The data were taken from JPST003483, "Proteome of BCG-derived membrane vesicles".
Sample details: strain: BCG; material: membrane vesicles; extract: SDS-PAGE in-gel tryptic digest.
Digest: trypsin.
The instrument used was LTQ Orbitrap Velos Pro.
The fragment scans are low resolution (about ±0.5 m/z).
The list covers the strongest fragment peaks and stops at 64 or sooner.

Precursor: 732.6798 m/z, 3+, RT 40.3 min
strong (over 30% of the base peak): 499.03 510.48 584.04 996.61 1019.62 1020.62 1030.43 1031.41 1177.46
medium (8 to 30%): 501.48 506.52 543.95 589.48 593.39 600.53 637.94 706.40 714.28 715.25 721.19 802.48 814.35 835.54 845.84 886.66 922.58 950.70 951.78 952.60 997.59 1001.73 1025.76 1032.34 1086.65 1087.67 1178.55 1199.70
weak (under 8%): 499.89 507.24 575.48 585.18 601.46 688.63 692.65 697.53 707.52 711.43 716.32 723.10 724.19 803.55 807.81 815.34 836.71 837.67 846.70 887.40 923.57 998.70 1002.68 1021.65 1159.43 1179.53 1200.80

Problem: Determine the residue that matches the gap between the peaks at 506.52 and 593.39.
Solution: The difference is 86.87, which corresponds to serine (S), residue mass 87.03.

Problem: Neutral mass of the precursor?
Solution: It is 2195.018 Da, since (m/z − 1.00728) × 3 gives that value.

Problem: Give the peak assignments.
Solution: 501.48 = y9-H2O++, 506.52 = y4+, 510.48 = y9++, 584.04 = y10++, 589.48 = b9++, 593.39 = y5+, 637.94 = b10++, 706.40 = y6+, 707.52 = y6+ iso1, 802.48 = b13++, 814.35 = b6+, 815.34 = b6+ iso1, 835.54 = y7+, 836.71 = y7+ iso1, 845.84 = b14++, 886.66 = b15-H2O++, 922.58 = y8+, 923.57 = y8+ iso1, 1019.62 = y9+, 1020.62 = y9+ iso1, 1025.76 = b17++, 1030.43 = b8+, 1031.41 = b8+ iso1, 1159.43 = b9-H2O+, 1177.46 = b9+, 1178.55 = b9+ iso1

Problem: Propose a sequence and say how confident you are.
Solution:
1. YQVM[Oxidation]M[Oxidation]ESEFPSELSVLFK | 99%

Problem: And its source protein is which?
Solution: 4Fe-4S dicluster domain-containing protein (J8J21_05470, A0ABD4PVY1), residues 418 to 435 (shared; other genes: 2).

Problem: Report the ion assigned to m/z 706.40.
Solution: At m/z 706.40: y6+, corresponding to the last 6 residues (LSVLFK), charge 1+.

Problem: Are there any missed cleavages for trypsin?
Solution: None were missed.